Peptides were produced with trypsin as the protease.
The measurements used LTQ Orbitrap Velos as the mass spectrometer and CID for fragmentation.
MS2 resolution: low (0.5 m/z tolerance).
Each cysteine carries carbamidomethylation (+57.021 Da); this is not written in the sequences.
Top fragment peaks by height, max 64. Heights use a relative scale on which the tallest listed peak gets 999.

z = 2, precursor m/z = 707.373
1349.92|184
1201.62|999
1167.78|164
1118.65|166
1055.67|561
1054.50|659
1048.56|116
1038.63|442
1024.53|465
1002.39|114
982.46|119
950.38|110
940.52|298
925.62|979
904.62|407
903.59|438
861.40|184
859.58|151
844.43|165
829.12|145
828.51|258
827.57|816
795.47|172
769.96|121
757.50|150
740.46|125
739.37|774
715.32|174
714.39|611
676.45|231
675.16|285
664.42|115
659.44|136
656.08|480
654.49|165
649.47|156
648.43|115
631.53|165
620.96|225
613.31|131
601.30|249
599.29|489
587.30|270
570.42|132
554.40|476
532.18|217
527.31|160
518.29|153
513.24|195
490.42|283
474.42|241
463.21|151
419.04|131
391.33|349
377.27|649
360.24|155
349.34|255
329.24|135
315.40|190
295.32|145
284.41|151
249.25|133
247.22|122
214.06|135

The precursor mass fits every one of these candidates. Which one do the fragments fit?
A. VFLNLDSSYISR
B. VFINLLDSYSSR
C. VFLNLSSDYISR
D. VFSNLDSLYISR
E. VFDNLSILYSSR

Answer: B
b and y ions with a match: 9 for A, 12 for B, 10 for C, 3 for D and 4 for E.

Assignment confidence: 99%
Annotated peaks:
b2: 247.22
y3: 349.34
b3: 360.24
b4: 474.42
b5-NH3: 570.42
b5: 587.30
y5: 599.29
y6: 714.39
y6 isotope: 715.32
y7: 827.57
y7 isotope: 828.51
y8: 940.52
b9-NH3: 1048.56
y9: 1054.50
y9 isotope: 1055.67
y10: 1167.78